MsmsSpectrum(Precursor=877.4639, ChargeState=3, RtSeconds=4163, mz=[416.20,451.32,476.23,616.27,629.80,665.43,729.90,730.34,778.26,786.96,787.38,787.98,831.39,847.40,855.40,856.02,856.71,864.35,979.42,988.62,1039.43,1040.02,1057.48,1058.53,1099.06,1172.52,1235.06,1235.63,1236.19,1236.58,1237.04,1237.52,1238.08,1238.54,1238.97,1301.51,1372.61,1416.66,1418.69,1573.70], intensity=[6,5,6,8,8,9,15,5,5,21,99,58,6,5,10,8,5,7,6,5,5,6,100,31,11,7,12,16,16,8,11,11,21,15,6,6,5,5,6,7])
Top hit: (+304.21)-K(+304.21)LTFC(+57.02)AEDPENTSISPGR, near certain, 99%
Molecular formula: C101[13C]14H186N26[15N]4O37S
Monoisotopic mass: 2629.3667 Da
Precursor mass error: +1.2 ppm
Explained intensity: 55%
Organism: Macaca mulatta
Annotation:
m/z 1057.48: y10
m/z 787.38: b8^2
m/z 1058.53: y10+i
m/z 729.90: b7^2
m/z 1099.06: b14-H2O^2
m/z 665.43: b6^2
m/z 616.27: y6
m/z 629.80: b5^2
m/z 1172.52: y11
m/z 1573.70: b8
m/z 476.23: b3^2
m/z 831.39: y8
m/z 416.20: y4
m/z 1301.51: y12
m/z 1372.61: y13
m/z 1039.43: y10-H2O

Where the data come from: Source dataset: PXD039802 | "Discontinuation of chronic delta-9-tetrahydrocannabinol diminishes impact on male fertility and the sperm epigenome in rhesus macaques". In terms of species, the sample is from Macaca mulatta. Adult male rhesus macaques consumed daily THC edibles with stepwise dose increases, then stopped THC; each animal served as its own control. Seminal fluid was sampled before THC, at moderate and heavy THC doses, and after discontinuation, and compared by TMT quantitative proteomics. Sample conditions: run type: fraction series; material: seminal fluid; mixed conditions: pre-THC, moderate THC, heavy THC and post-discontinuation samples plus pooled reference. Proteins were subjected to digestion with trypsin. Analysis was carried out on Orbitrap Fusion. Low-resolution MS/MS; allow 0.5 m/z on fragment masses.